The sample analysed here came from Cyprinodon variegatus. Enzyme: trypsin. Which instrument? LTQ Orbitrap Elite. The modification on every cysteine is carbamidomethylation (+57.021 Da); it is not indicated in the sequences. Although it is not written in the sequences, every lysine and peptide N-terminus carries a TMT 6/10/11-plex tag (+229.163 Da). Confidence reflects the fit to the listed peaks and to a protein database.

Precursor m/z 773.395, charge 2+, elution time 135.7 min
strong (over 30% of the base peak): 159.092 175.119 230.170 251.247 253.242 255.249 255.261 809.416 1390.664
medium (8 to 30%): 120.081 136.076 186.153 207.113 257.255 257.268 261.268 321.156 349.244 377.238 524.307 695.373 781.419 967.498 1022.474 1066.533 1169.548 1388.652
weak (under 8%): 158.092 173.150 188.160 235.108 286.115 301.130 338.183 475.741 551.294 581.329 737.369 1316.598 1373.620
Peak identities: y1 = 175.119; y2 = 338.183; y5 = 551.294; y6 = 737.369; y9 = 1022.474; y10 = 1169.548; b1 = 377.238; b2 = 524.307; b3 = 581.329; b4 = 695.373; b5 = 809.416; b7 = 1066.533; y1-NH3 = 158.092; y2-NH3 = 321.156; a1 = 349.244; a5 = 781.419; internal-GNN = 286.115; imm(F) = 120.081; imm(Y) = 136.076; imm(W) = 159.092; intact tag = 230.170
First choice: FFGNNWAAAYR
Confidence: confident, 99%
PTMs: only the fixed ones
Calculated mass: 1544.7727 Da
Observed mass: 1544.775 Da
Order taken from the database: none